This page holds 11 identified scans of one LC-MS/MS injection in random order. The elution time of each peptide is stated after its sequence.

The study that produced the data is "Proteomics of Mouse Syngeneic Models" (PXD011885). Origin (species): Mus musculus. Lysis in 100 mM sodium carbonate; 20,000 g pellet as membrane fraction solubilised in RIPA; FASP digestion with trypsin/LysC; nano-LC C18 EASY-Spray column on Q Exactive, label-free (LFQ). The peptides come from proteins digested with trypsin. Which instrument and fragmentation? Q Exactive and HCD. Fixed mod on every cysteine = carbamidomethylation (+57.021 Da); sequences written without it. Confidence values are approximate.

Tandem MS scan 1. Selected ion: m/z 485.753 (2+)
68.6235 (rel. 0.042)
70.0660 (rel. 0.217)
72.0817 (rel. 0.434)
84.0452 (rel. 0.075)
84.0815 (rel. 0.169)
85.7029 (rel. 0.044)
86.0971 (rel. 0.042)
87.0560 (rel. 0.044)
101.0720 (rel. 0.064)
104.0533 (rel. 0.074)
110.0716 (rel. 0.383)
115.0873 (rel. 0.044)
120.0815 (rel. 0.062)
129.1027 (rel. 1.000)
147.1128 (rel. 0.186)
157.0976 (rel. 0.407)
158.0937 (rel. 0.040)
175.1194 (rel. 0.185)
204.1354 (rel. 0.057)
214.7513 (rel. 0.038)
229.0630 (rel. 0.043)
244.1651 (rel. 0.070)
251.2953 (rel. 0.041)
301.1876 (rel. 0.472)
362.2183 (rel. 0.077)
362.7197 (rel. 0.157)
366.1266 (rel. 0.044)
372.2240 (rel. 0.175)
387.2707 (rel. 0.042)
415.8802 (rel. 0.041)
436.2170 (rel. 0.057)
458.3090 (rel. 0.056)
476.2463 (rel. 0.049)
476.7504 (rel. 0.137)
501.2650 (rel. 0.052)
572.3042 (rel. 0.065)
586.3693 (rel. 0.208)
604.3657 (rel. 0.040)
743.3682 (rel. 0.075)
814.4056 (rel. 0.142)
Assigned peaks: 147.1128 is y(1) +K; 204.1354 is y(2) +G; 301.1876 is y(3) +P; 372.2240 is y(4) +A; 501.2650 is y(5) +E; 572.3042 is y(6) +A; 743.3682 is y(8) +GN; 814.4056 is y(9) +A; 157.0976 is b(2) +GV; 129.1027 is a(2); 476.7504 is prec-H2O 2+; 70.0660 is immonium P; 72.0817 is immonium V; 84.0452 is immonium E-H2O; 84.0815 is immonium K-NH3; 87.0560 is immonium N
Suggested sequence: GVAGNAEAPGK
ID confidence: very strong
RT (min): 28.2

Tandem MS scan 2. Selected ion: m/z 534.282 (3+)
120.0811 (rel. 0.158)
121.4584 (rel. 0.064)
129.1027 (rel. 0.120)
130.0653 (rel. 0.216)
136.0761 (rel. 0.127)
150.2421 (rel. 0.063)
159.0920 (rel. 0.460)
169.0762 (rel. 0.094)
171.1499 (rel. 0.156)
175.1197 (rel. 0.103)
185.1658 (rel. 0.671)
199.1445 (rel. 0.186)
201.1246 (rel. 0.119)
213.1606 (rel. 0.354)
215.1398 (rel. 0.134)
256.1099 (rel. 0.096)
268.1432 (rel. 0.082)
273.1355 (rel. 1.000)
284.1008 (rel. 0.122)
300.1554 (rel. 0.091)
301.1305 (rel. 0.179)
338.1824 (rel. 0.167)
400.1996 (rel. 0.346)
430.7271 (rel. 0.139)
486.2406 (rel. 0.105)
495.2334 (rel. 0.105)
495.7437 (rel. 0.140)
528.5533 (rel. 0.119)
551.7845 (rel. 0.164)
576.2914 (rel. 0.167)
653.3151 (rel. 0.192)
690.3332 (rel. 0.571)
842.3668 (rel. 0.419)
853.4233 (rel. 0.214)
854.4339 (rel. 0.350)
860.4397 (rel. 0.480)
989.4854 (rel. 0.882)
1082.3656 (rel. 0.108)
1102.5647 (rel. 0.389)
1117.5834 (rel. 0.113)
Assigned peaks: 175.1197 is y(1) +R; 338.1824 is y(2) +Y; 576.2914 is y(4) +TH; 690.3332 is y(5) +N; 860.4397 is y(7) +GL; 430.7271 is y(7) 2+; 989.4854 is y(8) +E; 1102.5647 is y(9) +L; 551.7845 is y(9) 2+; 301.1305 is b(2) +NW; 400.1996 is b(3) +V; 486.2406 is y(8)-H2O 2+; 284.1008 is b(2)-NH3; 273.1355 is a(2); 171.1499 is internal-VV-CO; 185.1658 is internal-VL-CO; 199.1445 is internal-VV; 213.1606 is internal-VL; 300.1554 is internal-LEG; 136.0761 is immonium Y; 159.0920 is immonium W
Suggested sequence: NWVVLEGLNTHYR
ID confidence: very strong
RT (min): 93.2

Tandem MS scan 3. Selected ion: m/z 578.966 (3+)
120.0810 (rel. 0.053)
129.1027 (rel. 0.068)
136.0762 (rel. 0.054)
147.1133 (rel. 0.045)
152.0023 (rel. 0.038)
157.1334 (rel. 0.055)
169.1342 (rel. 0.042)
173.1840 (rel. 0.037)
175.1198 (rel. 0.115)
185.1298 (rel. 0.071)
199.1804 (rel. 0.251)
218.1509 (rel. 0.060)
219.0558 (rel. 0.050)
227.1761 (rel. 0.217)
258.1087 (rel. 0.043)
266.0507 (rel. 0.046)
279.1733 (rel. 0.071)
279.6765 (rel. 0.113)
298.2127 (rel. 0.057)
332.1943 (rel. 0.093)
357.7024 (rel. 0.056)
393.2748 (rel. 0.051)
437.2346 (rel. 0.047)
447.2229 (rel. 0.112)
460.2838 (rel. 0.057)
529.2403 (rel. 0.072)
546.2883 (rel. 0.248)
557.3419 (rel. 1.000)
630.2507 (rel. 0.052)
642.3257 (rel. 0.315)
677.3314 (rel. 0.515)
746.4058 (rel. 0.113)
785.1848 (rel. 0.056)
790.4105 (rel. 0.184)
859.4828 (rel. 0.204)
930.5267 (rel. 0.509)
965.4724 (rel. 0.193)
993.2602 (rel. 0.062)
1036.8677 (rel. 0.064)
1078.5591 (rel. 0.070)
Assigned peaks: 147.1133 is y(1) +K; 218.1509 is y(2) +A; 332.1943 is y(3) +N; 447.2229 is y(4) +D; 546.2883 is y(5) +V; 677.3314 is y(6) +M; 790.4105 is y(7) +I; 185.1298 is b(2) +IA; 129.1027 is y(1)-H2O; 157.1334 is a(2); 258.1087 is internal-AEG; 298.2127 is internal-ALI; 120.0810 is immonium F
Suggested sequence: IAEGFGDAALIMVDNAK
ID confidence: very strong
Looks chimeric with: DYLHLPPEIVPATLR/3 at m/z 578.66, with 175.1198 is y(1); 529.2403 is b(4); 557.3419 is y(5); 642.3257 is b(5); 965.4724 is b(8); 1078.5591 is b(9)
RT (min): 110.7

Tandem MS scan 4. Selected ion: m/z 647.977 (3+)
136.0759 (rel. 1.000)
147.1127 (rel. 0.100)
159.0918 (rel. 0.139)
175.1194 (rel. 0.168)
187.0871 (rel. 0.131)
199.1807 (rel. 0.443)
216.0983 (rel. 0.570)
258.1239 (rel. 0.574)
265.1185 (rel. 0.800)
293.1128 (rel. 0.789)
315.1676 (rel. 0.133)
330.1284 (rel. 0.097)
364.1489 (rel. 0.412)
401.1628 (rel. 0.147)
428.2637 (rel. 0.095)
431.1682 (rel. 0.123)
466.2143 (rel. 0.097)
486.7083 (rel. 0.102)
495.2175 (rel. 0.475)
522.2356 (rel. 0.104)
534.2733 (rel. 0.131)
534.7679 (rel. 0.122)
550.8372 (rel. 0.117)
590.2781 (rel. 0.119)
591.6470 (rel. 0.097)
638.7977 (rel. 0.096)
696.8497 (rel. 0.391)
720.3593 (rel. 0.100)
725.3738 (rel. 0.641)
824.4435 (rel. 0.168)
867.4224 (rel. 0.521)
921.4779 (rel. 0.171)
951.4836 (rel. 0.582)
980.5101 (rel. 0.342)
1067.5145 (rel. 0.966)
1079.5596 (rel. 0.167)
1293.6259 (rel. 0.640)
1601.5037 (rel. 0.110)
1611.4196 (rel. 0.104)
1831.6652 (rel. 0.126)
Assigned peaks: 175.1194 is y(1) +R; 725.3738 is y(6); 824.4435 is y(7) +V; 1067.5145 is y(9) +NE; 534.2733 is y(9) 2+; 1293.6259 is y(11) +PE; 696.8497 is y(12) 2+ +V; 293.1128 is b(2) +YE; 364.1489 is b(3) +A; 590.2781 is y(10)-NH3 2+; 638.7977 is y(11)-NH3 2+; 265.1185 is a(2); 258.1239 is internal-AW; 136.0759 is immonium Y; 159.0918 is immonium W
Suggested sequence: YEAWVPENEVGHEVQR
ID confidence: very strong
RT (min): 72.9

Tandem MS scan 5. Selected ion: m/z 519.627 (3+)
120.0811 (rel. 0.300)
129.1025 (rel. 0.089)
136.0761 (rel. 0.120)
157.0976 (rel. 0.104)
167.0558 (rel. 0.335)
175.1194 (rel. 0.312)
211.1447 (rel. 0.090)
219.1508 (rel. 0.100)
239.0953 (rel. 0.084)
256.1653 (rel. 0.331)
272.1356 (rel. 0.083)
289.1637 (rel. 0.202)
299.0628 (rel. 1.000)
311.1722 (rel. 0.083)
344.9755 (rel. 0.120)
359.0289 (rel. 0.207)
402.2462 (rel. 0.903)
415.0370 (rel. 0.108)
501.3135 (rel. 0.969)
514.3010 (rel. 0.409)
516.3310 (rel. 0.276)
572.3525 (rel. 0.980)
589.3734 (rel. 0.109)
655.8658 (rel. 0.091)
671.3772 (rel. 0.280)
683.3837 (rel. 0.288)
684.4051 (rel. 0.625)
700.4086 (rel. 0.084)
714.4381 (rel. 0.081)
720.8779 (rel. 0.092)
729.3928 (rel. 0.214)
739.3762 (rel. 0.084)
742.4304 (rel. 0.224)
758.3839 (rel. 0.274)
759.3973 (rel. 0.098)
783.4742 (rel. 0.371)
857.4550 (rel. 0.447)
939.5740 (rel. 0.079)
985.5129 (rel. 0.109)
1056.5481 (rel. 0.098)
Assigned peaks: 175.1194 is y(1) +R; 289.1637 is y(2) +N; 402.2462 is y(3) +I; 501.3135 is y(4) +V; 572.3525 is y(5) +A; 700.4086 is y(6) +Q; 655.8658 is y(11) 2+; 729.3928 is y(12) 2+ +F; 516.3310 is b(4); 742.4304 is b(6) +PE; 857.4550 is b(7) +D; 985.5129 is b(8) +Q; 1056.5481 is b(9) +A; 272.1356 is y(2)-NH3; 683.3837 is y(6)-NH3; 720.8779 is y(12)-NH3 2+; 219.1508 is a(2); 211.1447 is internal-LP; 120.0811 is immonium F
Suggested sequence: VFRLPEDQAVINR
ID confidence: very strong
RT (min): 73.9

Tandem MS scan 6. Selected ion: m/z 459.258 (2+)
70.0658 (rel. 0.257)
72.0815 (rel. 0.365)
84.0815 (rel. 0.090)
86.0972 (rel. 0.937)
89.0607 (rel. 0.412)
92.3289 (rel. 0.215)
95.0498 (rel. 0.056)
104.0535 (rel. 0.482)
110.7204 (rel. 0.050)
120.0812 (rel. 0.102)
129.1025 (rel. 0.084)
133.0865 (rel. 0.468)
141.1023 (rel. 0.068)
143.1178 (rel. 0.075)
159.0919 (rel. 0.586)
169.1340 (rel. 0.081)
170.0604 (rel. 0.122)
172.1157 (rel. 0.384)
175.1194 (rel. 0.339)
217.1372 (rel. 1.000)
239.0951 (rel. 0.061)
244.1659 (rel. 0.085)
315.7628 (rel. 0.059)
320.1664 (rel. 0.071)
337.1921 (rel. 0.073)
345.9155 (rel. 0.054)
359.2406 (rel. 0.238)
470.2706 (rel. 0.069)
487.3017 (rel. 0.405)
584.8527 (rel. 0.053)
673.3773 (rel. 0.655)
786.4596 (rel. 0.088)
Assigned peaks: 175.1194 is y(1) +R; 359.2406 is y(3) +AL; 487.3017 is y(4) +Q; 673.3773 is y(5) +W; 337.1921 is y(5) 2+; 786.4596 is y(6) +L; 470.2706 is y(4)-NH3; 217.1372 is a(2); 86.0972 is immonium L/I; 104.0535 is immonium M; 159.0919 is immonium W
Suggested sequence: MLWQALR
ID confidence: very strong
RT (min): 82.3

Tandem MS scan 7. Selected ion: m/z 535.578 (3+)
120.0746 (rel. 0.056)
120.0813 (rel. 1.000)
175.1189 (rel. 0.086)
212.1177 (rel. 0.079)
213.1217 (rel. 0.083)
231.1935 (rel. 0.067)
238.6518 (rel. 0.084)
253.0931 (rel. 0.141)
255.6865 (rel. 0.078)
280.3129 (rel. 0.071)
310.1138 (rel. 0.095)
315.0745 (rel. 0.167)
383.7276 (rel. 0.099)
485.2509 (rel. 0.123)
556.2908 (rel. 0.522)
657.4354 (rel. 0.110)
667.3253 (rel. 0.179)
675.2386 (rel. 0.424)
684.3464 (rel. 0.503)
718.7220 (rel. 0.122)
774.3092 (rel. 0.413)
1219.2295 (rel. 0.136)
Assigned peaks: 175.1189 is y(1) +R; 485.2509 is y(3) +YF; 556.2908 is y(4) +A; 684.3464 is y(5) +Q; 253.0931 is b(2) +DH; 310.1138 is b(3) +G; 675.2386 is b(6) +YSD; 774.3092 is b(7) +V; 667.3253 is y(5)-NH3; 120.0813 is immonium F
Suggested sequence: DHGYSDVFQAYFR
ID confidence: very strong
RT (min): 102.0

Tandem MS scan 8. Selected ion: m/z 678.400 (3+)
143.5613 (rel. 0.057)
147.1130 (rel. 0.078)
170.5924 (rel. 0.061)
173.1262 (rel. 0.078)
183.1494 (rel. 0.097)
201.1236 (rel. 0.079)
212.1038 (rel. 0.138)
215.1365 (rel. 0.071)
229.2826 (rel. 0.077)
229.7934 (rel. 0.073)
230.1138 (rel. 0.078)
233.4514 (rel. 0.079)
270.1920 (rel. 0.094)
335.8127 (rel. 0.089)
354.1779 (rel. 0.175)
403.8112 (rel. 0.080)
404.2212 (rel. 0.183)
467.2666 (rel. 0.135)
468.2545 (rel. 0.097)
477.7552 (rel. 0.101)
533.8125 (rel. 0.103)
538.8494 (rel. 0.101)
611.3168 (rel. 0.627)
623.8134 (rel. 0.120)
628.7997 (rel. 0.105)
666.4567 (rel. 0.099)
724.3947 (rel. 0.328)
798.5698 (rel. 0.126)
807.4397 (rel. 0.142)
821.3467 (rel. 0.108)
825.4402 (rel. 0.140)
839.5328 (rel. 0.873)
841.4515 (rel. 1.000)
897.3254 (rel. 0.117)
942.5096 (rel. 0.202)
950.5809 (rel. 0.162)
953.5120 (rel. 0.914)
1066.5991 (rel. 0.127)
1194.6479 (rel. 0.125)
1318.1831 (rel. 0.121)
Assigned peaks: 147.1130 is y(1) +K; 839.5328 is y(7); 270.1920 is b(2) +LR; 611.3168 is b(5) +PED; 724.3947 is b(6) +I; 825.4402 is b(7) +T; 953.5120 is b(8) +Q; 1066.5991 is b(9) +I; 1194.6479 is b(10) +Q; 950.5809 is y(8)-NH3; 807.4397 is b(7)-H2O; 404.2212 is b(7)-H2O 2+; 468.2545 is b(8)-H2O 2+; 212.1038 is internal-TQ-H2O; 230.1138 is internal-TQ; 354.1779 is internal-QPQ
Suggested sequence: LRPEDITQIQPQQLLLK
ID confidence: very strong
RT (min): 105.0

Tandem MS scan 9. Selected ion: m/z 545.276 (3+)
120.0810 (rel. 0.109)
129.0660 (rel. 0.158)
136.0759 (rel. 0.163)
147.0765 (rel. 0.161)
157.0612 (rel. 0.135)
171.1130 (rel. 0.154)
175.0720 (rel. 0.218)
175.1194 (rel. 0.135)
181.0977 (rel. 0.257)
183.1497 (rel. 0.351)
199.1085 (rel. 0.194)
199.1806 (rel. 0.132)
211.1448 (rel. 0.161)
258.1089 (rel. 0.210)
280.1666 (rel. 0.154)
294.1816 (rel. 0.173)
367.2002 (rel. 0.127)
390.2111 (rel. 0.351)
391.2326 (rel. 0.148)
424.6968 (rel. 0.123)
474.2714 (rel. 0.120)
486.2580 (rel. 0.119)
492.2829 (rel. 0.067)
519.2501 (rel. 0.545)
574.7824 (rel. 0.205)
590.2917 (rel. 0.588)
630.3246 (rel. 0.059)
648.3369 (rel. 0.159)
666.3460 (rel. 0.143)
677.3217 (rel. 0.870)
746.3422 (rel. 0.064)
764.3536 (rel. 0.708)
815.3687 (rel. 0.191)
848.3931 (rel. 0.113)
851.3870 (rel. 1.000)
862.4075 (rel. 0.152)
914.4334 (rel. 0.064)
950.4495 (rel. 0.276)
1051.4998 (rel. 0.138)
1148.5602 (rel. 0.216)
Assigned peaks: 175.1194 is y(1) +R; 390.2111 is y(3) +NT; 519.2501 is y(4) +E; 590.2917 is y(5) +A; 677.3217 is y(6) +S; 764.3536 is y(7) +S; 851.3870 is y(8) +S; 950.4495 is y(9) +V; 1051.4998 is y(10) +T; 1148.5602 is y(11) +P; 574.7824 is y(11) 2+; 175.0720 is b(2) +SS; 486.2580 is b(5) +TPL; 746.3422 is y(7)-H2O; 157.0612 is b(2)-H2O; 258.1089 is b(3)-H2O; 666.3460 is b(7)-H2O; 147.0765 is a(2); 171.1130 is internal-TP-CO; 181.0977 is internal-TP-H2O; 183.1497 is internal-PL-CO; 199.1085 is internal-TP; 211.1448 is internal-PL
Suggested sequence: SSTPLPTVSSSAENTR
ID confidence: very strong
RT (min): 58.8

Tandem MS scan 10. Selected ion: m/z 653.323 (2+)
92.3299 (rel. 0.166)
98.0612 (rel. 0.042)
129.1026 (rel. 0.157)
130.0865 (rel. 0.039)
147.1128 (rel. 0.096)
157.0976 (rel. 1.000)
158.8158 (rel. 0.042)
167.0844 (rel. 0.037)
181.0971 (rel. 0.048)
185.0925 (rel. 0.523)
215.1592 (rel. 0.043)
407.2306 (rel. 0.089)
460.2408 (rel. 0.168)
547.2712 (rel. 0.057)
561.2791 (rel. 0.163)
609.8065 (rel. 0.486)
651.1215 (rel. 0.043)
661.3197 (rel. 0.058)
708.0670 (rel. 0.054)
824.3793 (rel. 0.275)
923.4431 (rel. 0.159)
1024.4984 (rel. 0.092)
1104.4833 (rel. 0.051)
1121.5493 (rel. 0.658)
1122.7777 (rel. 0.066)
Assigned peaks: 147.1128 is y(1) +K; 460.2408 is y(4) +PTD; 547.2712 is y(5) +S; 661.3197 is y(6) +N; 824.3793 is y(7) +Y; 923.4431 is y(8) +V; 1024.4984 is y(9) +T; 1121.5493 is y(10) +P; 561.2791 is y(10) 2+; 609.8065 is y(11) 2+ +P; 185.0925 is b(2) +SP; 129.1026 is y(1)-H2O; 130.0865 is y(1)-NH3; 167.0844 is b(2)-H2O; 157.0976 is a(2)
Suggested sequence: SPPTVYNSPTDK
ID confidence: very strong
RT (min): 45.6

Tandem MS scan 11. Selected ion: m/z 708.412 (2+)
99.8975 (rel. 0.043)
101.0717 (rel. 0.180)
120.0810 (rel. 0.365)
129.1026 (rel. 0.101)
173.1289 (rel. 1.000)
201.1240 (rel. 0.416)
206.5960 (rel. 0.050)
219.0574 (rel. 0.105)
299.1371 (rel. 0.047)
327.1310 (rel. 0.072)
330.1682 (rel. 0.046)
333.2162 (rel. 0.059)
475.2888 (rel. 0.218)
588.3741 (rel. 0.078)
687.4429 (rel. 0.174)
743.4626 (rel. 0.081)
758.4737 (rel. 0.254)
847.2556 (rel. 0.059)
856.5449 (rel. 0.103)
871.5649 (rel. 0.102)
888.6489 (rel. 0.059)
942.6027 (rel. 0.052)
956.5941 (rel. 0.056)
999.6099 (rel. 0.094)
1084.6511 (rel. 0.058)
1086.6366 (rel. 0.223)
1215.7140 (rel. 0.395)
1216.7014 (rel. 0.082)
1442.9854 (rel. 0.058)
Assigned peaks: 475.2888 is y(4); 588.3741 is y(5) +L; 687.4429 is y(6) +V; 758.4737 is y(7) +A; 871.5649 is y(8) +L; 942.6027 is y(9) +A; 201.1240 is b(2) +TV; 330.1682 is b(3) +E; 129.1026 is y(1)-H2O; 173.1289 is a(2); 101.0717 is immonium Q
Suggested sequence: TVESGALAVLSQLK
ID confidence: very strong
RT (min): 110.9